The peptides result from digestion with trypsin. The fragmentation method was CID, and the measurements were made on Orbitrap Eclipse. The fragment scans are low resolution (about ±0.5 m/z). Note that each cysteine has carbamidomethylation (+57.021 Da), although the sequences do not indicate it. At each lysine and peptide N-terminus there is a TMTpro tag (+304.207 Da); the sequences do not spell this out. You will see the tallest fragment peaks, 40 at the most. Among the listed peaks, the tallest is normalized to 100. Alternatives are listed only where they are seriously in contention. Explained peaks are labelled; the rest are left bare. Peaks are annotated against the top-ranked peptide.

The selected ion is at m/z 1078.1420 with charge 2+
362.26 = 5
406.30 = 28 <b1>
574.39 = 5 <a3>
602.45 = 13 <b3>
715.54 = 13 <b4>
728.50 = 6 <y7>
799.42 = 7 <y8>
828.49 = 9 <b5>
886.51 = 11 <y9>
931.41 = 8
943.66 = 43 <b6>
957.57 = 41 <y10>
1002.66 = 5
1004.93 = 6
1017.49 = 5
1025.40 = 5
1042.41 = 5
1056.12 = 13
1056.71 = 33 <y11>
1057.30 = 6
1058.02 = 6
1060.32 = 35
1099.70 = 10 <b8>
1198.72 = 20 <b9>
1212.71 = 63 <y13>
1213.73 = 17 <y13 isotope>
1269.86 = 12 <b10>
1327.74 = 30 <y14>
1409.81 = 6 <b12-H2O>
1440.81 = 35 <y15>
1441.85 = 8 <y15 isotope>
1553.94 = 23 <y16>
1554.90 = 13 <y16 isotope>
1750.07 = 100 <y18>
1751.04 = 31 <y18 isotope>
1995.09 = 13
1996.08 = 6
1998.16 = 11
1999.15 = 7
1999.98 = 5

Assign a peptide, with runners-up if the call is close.
TPVILDGVVASAAALVAQR
P(correct): 0.99
Also possible: n/a

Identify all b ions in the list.
b1, b3, b4, b5, b6, b8, b9 and b10.

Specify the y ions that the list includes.
y7, y8, y9, y10, y11, y13, y14, y15, y16 and y18.

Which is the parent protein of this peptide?
Nicotinate-nucleotide--dimethylbenzimidazole phosphoribosyltransferase (cobT, A0A291Q6R8), residues 264 to 282.

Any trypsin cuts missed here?
No site was missed.